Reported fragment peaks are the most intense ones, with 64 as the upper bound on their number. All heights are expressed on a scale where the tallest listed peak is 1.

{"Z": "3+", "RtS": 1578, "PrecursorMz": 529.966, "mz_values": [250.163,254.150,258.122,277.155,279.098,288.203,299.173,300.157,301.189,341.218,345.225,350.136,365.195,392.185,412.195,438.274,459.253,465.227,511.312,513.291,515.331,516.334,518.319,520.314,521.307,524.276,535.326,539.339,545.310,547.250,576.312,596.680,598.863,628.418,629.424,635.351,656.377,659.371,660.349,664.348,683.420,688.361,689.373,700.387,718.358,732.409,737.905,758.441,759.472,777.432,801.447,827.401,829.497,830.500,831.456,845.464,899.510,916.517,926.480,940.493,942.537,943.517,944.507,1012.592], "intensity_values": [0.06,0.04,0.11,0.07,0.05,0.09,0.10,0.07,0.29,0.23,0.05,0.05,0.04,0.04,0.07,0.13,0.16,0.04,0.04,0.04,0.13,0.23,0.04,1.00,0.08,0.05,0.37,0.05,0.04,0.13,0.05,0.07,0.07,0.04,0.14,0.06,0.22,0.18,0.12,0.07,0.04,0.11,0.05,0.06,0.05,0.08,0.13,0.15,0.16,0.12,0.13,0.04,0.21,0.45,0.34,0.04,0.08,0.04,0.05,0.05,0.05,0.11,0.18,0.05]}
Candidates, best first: {"LYDAIINHIPPPPK": 0.99}
Modified residues: none | Calculated mass: 1586.8821 Da | Explained intensity: 22% | Bonds covered: 9 of 13 | From protein: Large ribosomal subunit assembly factor BipA (typA, Q1D6Z7) | Location: 188-201 | Organism: Myxococcus xanthus | Precursor neutral mass: 1586.876 Da | Cleavage: one end was not made by the enzyme | Residues whose order the peaks leave open: A4-I5, N7-H8, P12-K14
Marked peaks: 535.326 -> y5, 341.218 -> y3, 656.377 -> y12²⁺, 737.905 -> y13²⁺, 438.274 -> y4, 899.510 -> y8, 300.157 -> int. DAI, 598.863 -> y11²⁺, 664.348 -> b12-NH3²⁺, 277.155 -> b2, 576.312 -> b5, 940.493 -> b8, 1012.592 -> y9, 350.136 -> int. YDA, 392.185 -> b3, 365.195 -> int. INH

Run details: The sample derives from Myxococcus xanthus DK 1622. Sample details: strain: DK1622 background; material: cells. Digest: trypsin. Mass spectrometer Orbitrap Exploris 480, fragmentation HCD.